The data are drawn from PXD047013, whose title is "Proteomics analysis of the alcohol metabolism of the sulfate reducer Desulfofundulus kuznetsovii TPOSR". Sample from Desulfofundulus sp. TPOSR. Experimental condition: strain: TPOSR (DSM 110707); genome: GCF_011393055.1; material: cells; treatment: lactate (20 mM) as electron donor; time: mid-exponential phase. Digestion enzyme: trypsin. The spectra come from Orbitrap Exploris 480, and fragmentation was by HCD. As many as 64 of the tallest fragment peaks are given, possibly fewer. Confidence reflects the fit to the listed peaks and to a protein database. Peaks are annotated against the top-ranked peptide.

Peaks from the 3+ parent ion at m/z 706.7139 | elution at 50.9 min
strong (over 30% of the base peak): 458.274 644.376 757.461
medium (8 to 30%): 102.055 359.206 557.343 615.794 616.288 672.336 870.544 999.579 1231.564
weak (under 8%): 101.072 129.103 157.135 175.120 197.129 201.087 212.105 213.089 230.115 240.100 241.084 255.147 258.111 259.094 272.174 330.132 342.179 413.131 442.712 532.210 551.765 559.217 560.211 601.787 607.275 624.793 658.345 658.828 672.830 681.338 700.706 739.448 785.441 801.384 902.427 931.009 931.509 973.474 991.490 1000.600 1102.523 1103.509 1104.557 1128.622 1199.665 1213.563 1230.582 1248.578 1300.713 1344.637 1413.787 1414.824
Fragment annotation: 644.376 [y6+]; 757.461 [y7+]; 458.274 [y4+]; 557.343 [y5+]; 359.206 [y3+]; 870.544 [y8+]; 616.288 [b11-NH3++]; 102.055 [imm(E)]; 1231.564 [b11-NH3+]; 672.336 [b12-H2O++]; 999.579 [y9+]; 615.794 [b11-H2O++]; 973.474 [b9-NH3+]; 624.793 [b11++]; 258.111 [b2+]; 672.830 [b12-NH3++]; 1248.578 [b11+]; 230.115 [a2+]; 931.509 [y17++ M+1]; 1344.637 [b12-NH3+]; 1128.622 [y10+]; 272.174 [y2+]; 255.147 [y2-NH3+]; 259.094 [int EE]; 1300.713 [y12+]; 241.084 [b2-NH3+]; 551.765 [b10-NH3++]; 931.009 [y17++]; 681.338 [b12++]; 240.100 [b2-H2O+]; 700.706 [precursor-H2O+++]; 1102.523 [b10-NH3+]; 201.087 [int AE]; 101.072 [a1+]; 559.217 [b5-H2O+]; 1199.665 [y11+]; 801.384 [b7-NH3+]; 1230.582 [b11-H2O+]; 1413.787 [y13+]; 342.179 [y3-NH3+]; 175.120 [y1+]; 330.132 [int AEE]; 413.131 [b4-NH3+]; 902.427 [b8-NH3+]; 739.448 [y7-H2O+]
Match: QEN[+0.9840]GFKLTAEELLSVVSPR (prob. 95%)
Monoisotopic mass: 2117.1004 Da
Precursor error: +9.2 ppm
Explained intensity: 89%
Bond coverage: 14 of 18
Residues the ladder does not order: Q1-E2, N3-K6